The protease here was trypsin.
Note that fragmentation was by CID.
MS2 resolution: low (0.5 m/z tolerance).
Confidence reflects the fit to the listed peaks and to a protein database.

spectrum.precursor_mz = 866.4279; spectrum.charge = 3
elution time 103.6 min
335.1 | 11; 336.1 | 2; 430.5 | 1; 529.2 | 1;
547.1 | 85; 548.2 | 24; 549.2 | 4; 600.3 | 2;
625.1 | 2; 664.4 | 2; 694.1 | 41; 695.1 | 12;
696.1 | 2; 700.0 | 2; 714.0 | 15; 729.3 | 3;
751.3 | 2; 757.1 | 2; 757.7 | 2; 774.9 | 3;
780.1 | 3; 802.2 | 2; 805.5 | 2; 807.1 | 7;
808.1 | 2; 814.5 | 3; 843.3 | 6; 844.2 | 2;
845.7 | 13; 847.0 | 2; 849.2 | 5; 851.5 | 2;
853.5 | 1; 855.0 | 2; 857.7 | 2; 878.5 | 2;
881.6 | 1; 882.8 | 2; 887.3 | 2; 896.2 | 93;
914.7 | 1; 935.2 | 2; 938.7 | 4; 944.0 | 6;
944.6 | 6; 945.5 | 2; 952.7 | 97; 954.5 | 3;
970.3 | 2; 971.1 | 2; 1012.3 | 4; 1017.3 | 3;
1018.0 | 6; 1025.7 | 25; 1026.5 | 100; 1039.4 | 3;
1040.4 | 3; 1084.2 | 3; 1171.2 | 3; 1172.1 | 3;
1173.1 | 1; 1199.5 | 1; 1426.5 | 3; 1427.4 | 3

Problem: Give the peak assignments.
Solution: {"y2": 335.1, "y4": 547.1, "y5": 694.1, "y6": 807.1, "y7": 970.3, "b4": 600.3, "b5": 729.3, "b6": 843.3, "b8": 1039.4, "b9": 1199.5, "b11": 1426.5, "b11 2+": 714.0, "b13 2+": 814.5, "b14 2+": 896.2, "b15 2+": 952.7, "b16 2+": 1026.5, "y4 isotope": 548.2, "y5 isotope": 695.1, "y6 isotope": 808.1, "b6 isotope": 844.2, "b11 isotope": 1427.4}

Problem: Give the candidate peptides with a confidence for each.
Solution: (+229.16)-SLGIENPVC(+57.02)QVSNYLFPDC(+57.02)R (confident, 99%)

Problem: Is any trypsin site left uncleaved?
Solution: There are none.

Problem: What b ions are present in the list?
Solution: b4, b5, b6, b8, b9, b11, b13, b14, b15 and b16.

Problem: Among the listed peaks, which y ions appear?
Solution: y2, y4, y5, y6 and y7.